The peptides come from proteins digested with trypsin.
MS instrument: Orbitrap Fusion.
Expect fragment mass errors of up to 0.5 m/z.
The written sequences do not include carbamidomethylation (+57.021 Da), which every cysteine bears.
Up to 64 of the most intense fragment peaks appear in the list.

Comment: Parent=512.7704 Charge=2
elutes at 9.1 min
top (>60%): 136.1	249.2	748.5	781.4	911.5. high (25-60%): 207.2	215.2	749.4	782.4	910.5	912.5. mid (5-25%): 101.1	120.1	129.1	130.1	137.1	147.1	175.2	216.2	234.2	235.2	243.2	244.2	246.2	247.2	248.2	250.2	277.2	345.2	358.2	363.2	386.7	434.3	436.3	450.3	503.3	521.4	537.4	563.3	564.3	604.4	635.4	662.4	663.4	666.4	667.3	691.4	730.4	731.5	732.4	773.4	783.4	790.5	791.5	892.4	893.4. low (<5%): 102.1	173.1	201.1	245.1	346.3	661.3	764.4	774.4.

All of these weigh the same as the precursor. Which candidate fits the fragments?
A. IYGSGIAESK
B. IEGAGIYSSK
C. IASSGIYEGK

Answer: A
b and y ion matches: 12 for A, 7 for B and 3 for C.

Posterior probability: 99%
Marked peaks:
y8: 748.5
a2: 249.2
Imm-Y: 136.1
y9: 911.5
y8 13C: 749.4
y9 13C: 912.5
b7: 662.4
y3: 363.2
a6: 563.3
a5: 450.3
y1: 147.1
y4: 434.3
b2: 277.2
y7: 691.4
y1-H2O: 129.1
y2: 234.2
b8-H2O: 773.4
y6: 604.4
y8-H2O: 730.4
b7 13C: 663.4
y9-H2O: 893.4
y3-H2O: 345.2
b8-H2O 13C: 774.4